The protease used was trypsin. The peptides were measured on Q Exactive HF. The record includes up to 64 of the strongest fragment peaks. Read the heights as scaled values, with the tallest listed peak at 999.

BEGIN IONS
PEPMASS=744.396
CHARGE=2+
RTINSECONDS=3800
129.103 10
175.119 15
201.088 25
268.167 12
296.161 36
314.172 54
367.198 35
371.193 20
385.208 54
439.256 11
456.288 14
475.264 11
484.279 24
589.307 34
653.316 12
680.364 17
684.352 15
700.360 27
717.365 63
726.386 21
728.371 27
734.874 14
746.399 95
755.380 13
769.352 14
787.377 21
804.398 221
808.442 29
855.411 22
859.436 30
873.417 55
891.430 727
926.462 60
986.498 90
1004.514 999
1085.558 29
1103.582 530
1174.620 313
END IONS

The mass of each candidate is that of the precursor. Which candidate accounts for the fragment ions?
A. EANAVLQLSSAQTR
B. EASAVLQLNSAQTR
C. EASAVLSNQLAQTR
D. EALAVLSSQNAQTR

Select D (EALAVLSSQNAQTR). For the b and y ions, the match counts are 4 for A, 3 for B, 3 for C and 13 for D.

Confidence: firm
Peak labels:
1004.51	y9+
891.43	y8+
1103.58	y10+
1174.62	y11+
804.40	y7+
986.50	y9-H2O+
717.37	y6+
873.42	y8-H2O+
385.21	b4+
314.17	b3+
296.16	b3-H2O+
367.20	b4-H2O+
589.31	y5+
201.09	b2+
484.28	b5+
787.38	y7-NH3+
175.12	y1+
475.26	y4+